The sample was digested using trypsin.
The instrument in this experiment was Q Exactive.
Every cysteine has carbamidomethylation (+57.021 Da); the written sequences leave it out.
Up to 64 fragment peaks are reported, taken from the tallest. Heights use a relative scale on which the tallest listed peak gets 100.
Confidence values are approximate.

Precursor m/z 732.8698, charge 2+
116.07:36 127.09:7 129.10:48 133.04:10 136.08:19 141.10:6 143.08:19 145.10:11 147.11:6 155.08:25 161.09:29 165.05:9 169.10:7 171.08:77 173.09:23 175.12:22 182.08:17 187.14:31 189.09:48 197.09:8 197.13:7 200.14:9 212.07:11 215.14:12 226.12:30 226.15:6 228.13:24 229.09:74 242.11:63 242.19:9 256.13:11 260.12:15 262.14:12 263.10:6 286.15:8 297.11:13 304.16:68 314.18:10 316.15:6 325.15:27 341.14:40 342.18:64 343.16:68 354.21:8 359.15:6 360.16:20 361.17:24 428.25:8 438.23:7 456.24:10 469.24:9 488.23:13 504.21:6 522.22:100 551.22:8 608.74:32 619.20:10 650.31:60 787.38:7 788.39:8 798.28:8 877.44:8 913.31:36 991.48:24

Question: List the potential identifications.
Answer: STATINNIKPGADY (prob. 0.99)

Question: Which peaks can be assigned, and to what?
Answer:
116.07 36 ?
127.09 7 ?
129.10 48 ?
133.04 10 ?
136.08 19 imm. Y
141.10 6 ?
143.08 19 ?
145.10 11 ?
147.11 6 ?
155.08 25 ?
161.09 29 a2
165.05 9 ?
169.10 7 ?
171.08 77 b2-H2O
173.09 23 ?
175.12 22 ?
182.08 17 y1
187.14 31 ?
189.09 48 b2
197.09 8 ?
197.13 7 ?
200.14 9 ?
212.07 11 ?
215.14 12 ?
226.12 30 int. PGA
226.15 6 ?
228.13 24 ?
229.09 74 ?
242.11 63 b3-H2O
242.19 9 ?
256.13 11 ?
260.12 15 b3
262.14 12 ?
263.10 6 ?
286.15 8 ?
297.11 13 y2
304.16 68 ?
314.18 10 ?
316.15 6 ?
325.15 27 ?
341.14 40 int. PGAD
342.18 64 int. INN
343.16 68 b4-H2O
354.21 8 int. KPGA
359.15 6 ?
360.16 20 ?
361.17 24 b4
428.25 8 ?
438.23 7 ?
456.24 10 b5-H2O
469.24 9 ?
488.23 13 ?
504.21 6 y5-H2O
522.22 100 y5
551.22 8 ?
608.74 32 ?
619.20 10 ?
650.31 60 y6
787.38 7 ?
788.39 8 ?
798.28 8 ?
877.44 8 y8
913.31 36 ?
991.48 24 y9